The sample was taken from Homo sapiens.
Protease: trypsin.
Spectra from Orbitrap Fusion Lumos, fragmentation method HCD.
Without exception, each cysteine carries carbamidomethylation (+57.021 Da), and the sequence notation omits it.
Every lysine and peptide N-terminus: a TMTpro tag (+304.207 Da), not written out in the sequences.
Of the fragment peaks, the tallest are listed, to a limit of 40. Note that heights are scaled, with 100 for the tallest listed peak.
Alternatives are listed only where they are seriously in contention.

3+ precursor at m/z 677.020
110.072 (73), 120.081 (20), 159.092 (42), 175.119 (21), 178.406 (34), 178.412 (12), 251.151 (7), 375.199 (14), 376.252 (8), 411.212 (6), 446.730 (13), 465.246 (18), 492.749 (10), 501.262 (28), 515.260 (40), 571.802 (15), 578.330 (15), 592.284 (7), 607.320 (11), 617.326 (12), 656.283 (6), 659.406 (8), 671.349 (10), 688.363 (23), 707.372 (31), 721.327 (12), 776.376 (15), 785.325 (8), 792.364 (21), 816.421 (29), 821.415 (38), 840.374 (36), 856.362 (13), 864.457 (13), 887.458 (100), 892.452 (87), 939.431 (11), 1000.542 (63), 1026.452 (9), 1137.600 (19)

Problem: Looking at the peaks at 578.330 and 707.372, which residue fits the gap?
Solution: The difference is 129.042, which corresponds to glutamate (E), residue mass 129.043.

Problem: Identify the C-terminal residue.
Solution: R = arginine.

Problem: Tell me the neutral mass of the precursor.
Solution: With 1.00728 as the proton mass, (m/z − 1.00728) × 3 = 2028.038 Da.

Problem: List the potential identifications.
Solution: {"CLENAHLAQALEAER": "99%"}

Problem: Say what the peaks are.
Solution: immonium H = 110.07, y1 = 175.12, internal HL = 251.15, y3 = 375.20, b1 = 465.25, b6²⁺ = 515.26, b7²⁺ = 571.80, b2 = 578.33, b8²⁺ = 607.32, y5 = 617.33, b9²⁺ = 671.35, y6 = 688.36, b3 = 707.37, y7 = 816.42, b4 = 821.42, a5 = 864.46, y8 = 887.46, b5 = 892.45, y9 = 1000.54, y10 = 1137.60

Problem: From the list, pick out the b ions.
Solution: b1, b2, b3, b4, b5, b6, b7, b8 and b9.

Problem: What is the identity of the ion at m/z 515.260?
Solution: Ion: b6²⁺. m/z: 515.260. Corresponds to the first 6 residues (CLENAH), charge 2+.

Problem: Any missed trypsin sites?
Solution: Count: 0.